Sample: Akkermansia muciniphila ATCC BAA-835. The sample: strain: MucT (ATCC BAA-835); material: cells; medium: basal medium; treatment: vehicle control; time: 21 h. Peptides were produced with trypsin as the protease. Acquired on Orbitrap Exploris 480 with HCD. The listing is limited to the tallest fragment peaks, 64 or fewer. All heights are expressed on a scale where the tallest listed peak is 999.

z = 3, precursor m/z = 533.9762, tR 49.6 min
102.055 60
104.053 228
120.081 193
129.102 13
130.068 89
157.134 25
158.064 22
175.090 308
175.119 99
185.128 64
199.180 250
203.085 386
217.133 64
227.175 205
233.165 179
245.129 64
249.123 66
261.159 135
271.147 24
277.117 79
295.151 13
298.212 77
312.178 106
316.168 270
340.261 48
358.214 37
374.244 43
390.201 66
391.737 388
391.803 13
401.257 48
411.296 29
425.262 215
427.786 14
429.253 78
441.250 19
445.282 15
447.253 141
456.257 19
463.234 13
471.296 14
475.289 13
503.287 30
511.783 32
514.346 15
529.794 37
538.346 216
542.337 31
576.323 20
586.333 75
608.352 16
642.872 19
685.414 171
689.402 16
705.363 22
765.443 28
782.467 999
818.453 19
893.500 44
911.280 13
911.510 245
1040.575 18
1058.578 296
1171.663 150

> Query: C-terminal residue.
Arginine, i.e. R.

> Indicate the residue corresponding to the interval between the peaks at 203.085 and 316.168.
Gap of 113.083 observed, consistent with residue mass 113.084 for leucine or isoleucine (L/I).

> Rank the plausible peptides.
MALILFEPFIIHR (0.99)

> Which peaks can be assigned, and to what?
y1+ at 175.119, y2+ at 312.178, y3+ at 425.262, y4+ at 538.346, y5+ at 685.414, y6+ at 782.467, y6++ at 391.737, y7+ at 911.510, y7++ at 456.257, y8+ at 1058.578, y8++ at 529.794, y9+ at 1171.663, y9++ at 586.333, y10++ at 642.872, b2+ at 203.085, b3+ at 316.168, b4+ at 429.253, b5+ at 542.337, b6+ at 689.402, b7+ at 818.453, y2-NH3+ at 295.151, y6-NH3+ at 765.443, y7-H2O+ at 893.500, y7-H2O++ at 447.253, y8-H2O+ at 1040.575, a2+ at 175.090, a4+ at 401.257, a5+ at 514.346, AL-CO internal at 157.134, AL internal at 185.128, LI-CO internal at 199.180, PF-CO internal at 217.133, LI internal at 227.175, LF-CO internal at 233.165, PF internal at 245.129, FE-CO internal at 249.123, LF internal at 261.159, FE internal at 277.117, ALI internal at 298.212, LIL internal at 340.261, PFI internal at 358.214, ILF internal at 374.244, LFE internal at 390.201, ALIL internal at 411.296, PFII internal at 471.296, ILFE internal at 503.287, PFIIH internal at 608.352, immonium E at 102.055, immonium M at 104.053, immonium F at 120.081

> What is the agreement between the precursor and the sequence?
theoretical_mz=533.9742; error=+3.8 ppm.

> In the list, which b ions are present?
b2, b3, b4, b5, b6 and b7.